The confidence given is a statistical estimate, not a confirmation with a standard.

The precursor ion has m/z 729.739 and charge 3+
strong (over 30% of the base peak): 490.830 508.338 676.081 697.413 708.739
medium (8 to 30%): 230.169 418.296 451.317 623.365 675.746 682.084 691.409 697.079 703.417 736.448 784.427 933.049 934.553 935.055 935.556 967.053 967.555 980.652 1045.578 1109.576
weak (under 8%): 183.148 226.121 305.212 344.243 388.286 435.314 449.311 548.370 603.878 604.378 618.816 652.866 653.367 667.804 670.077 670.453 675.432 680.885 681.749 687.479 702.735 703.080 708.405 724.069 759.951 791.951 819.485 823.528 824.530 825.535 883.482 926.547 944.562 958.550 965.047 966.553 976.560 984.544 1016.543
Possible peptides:
1. (+304.21)-ILRPLT(+79.97)PEM(+15.99)IDGK(+304.21) | 0.99
Theoretical neutral mass: 2186.2031 Da; Share of listed intensity explained: 37%; Measured neutral mass: 2186.195 Da; Order not shown by the fragments: L2-R3, P4-L5, P7-E8
Fragment annotation: 305.212 [whole tag]; 344.243 [b3++]; 418.296 [b1]; 449.311 [b5++]; 451.317 [y1]; 490.830 [b6-H3PO4++]; 508.338 [y2]; 603.878 [b8-H3PO4++]; 604.378 [b8-H3PO4++ iso1]; 623.365 [y3]; 652.866 [b8++]; 653.367 [b8++ iso1]; 670.453 [b3-NH3]; 687.479 [b3]; 697.079 [prec-H3PO4+++]; 708.405 [prec-CH4SO+++]; 724.069 [prec-NH3+++]; 736.448 [y4]; 819.485 [y5-CH4SO]; 883.482 [y5]; 980.652 [b6-H3PO4]; 1045.578 [y7-CH4SO]; 1109.576 [y7]

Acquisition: Enzyme: trypsin. Which fragmentation method? HCD.